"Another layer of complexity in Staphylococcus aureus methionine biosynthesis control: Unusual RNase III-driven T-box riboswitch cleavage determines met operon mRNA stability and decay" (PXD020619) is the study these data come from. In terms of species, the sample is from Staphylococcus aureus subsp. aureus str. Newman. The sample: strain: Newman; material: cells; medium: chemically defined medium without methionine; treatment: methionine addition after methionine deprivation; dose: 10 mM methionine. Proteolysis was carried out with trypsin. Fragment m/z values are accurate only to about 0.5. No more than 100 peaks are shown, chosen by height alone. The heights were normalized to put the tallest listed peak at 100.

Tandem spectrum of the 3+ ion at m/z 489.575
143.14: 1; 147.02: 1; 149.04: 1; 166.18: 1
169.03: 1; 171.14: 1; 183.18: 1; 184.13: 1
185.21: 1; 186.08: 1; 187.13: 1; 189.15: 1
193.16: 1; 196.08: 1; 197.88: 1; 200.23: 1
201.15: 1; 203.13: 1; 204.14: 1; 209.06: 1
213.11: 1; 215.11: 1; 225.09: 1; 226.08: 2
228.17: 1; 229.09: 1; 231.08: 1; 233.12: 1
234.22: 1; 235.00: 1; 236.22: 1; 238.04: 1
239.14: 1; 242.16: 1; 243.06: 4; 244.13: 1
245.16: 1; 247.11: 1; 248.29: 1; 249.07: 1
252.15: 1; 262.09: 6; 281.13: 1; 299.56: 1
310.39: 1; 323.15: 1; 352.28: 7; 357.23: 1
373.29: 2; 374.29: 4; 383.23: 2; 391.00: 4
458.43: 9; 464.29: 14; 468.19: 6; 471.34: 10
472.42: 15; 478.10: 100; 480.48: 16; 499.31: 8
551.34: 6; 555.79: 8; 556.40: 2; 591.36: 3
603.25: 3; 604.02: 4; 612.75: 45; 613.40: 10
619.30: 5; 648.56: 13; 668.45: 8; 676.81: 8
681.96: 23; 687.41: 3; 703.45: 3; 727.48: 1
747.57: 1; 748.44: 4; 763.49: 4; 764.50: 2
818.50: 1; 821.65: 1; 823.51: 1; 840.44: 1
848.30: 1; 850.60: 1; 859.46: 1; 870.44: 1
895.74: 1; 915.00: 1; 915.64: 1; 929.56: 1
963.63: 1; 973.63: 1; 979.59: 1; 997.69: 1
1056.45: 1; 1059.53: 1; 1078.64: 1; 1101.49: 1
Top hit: NQNISYKDLEDK
Confidence in the match: high, 99%
Runners-up: -
Elemental formula: C62H99N17O24; Intensity explained: 23%; Cleavages seen: 7 of 11; Protein match: 65 kDa membrane protein (NWMN_1872, A6QIG2); Position in protein: 184-195
Labelled peaks:
| m/z | ion |
|---|---|
| 262.09 | y2 |
| 391.00 | y3 |
| 619.30 | y5 |
| 499.31 | y8^2 |
| 555.79 | y9^2 |
| 612.75 | y10^2 |
| 676.81 | y11^2 |
| 243.06 | b2 |
| 603.25 | b10^2 |
| 226.08 | b2-NH3 |